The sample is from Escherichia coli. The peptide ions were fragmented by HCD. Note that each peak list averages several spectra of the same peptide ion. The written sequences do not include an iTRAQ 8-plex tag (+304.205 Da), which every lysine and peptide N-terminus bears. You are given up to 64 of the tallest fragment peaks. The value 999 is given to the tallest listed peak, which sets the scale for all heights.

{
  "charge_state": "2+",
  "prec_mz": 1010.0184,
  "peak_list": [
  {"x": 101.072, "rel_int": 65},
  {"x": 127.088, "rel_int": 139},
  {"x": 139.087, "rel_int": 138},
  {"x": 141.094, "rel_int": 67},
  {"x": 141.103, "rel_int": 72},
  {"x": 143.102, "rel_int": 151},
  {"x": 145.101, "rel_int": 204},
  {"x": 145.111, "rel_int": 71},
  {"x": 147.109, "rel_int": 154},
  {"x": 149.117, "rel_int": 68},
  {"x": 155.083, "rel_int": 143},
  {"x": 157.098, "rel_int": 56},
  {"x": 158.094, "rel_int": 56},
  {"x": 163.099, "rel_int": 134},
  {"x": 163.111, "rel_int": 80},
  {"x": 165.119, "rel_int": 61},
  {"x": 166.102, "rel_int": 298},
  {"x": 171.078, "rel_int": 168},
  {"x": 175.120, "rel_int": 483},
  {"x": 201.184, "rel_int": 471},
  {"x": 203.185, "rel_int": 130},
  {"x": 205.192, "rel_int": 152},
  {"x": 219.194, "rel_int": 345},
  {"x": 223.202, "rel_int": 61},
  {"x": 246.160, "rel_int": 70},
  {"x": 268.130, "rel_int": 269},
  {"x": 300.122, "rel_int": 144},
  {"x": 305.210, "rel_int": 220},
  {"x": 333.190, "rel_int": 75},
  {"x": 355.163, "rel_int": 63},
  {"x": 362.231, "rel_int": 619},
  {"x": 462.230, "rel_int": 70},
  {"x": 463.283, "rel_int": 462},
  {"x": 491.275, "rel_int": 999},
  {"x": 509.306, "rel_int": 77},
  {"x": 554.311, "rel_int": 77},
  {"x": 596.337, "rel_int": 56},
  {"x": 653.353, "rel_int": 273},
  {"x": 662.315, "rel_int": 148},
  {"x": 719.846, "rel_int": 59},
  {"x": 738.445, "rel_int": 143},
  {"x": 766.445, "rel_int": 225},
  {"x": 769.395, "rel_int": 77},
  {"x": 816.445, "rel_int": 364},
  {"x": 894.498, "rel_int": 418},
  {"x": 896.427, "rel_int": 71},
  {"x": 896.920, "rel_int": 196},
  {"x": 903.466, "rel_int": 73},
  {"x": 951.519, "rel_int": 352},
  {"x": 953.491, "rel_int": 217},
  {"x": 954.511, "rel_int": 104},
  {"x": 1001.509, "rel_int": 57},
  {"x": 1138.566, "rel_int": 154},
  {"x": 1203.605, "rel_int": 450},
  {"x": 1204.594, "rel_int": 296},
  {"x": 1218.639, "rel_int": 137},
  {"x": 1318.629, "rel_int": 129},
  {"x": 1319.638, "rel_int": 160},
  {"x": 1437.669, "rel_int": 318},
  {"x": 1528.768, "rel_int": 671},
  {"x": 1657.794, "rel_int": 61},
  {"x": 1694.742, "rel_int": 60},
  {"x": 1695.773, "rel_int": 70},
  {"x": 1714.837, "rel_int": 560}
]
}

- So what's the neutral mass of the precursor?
  2018.022 Da, obtained as 2 × (m/z − 1.00728).

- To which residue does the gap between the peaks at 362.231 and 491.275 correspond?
  Subtraction gives 129.044, which matches the residue mass of glutamate (E) (129.043).

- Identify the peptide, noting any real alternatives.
  GEPIDAQTLQAEESAR
Estimated confidence: high

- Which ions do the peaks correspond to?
  175.120: y(1)
246.160: y(2)
333.190: y(3)
462.230: y(4)
662.315: y(6)
903.466: y(8)
1203.605: y(11)
1318.629: y(12)
1528.768: y(14)
1657.794: y(15)
362.231: b(1)
491.275: b(2)
816.445: b(5)
158.094: y(1)-NH3
463.283: a(2)
1001.509: parent-NH3^2+
101.072: Q immonium
305.210: cleaved tag
1204.594: y(11) 13C
1319.638: y(12) 13C

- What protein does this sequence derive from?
  Adenine deaminase (ade, P31441), residues 361 to 376.

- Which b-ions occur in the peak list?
  b1, b2 and b5.

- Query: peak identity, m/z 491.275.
  It is b(2) at m/z 491.275: the first 2 residues (GE), charge 1+.